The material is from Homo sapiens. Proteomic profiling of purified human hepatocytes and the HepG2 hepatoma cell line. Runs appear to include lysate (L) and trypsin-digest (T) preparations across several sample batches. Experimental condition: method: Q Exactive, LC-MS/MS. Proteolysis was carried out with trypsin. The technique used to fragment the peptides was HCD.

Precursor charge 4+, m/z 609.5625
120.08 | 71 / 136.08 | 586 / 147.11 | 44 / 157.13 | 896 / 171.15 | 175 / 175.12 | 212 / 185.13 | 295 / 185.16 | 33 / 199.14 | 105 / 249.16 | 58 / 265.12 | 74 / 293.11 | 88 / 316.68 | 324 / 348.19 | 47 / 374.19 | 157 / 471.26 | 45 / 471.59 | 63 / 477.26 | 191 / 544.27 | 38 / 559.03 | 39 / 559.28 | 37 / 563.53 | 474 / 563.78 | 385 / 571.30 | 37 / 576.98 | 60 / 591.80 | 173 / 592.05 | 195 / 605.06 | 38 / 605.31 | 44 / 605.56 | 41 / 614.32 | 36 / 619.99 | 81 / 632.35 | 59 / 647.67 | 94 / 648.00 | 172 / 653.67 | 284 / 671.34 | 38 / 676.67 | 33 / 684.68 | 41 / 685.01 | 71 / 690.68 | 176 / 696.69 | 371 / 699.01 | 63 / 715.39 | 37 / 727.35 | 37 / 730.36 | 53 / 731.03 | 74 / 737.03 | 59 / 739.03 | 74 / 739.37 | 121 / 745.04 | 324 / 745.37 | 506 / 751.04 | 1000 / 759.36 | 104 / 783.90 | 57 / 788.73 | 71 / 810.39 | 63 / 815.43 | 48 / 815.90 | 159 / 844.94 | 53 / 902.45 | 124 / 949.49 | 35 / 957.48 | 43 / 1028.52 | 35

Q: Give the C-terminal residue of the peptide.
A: Arginine [R].

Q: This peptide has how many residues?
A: It has 21 residues.

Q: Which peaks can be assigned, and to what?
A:
* 136.08 = imm. Y
* 157.13 = a2
* 175.12 = y1
* 185.13 = b2
* 265.12 = int YE-28
* 293.11 = int YE
* 316.68 = y5^2
* 348.19 = b3
* 374.19 = y6^2
* 477.26 = y12^3
* 563.53 = y19^4
* 563.78 = y19^4 isotope
* 576.98 = y15^3
* 591.80 = y20^4
* 592.05 = y20^4 isotope
* 605.06 = parent-18^4
* 605.31 = parent-17^4
* 605.56 = parent-17^4 isotope
* 619.99 = y16^3
* 632.35 = y5
* 653.67 = y17^3
* 696.69 = y18^3
* 715.39 = y12^2
* 751.04 = y19^3
* 788.73 = y20^3
* 844.94 = b15^2
* 902.45 = b16^2
* 957.48 = y8-18
* 1028.52 = y9-18

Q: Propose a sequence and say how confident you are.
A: ALYETELADARRALDDTARER (99%)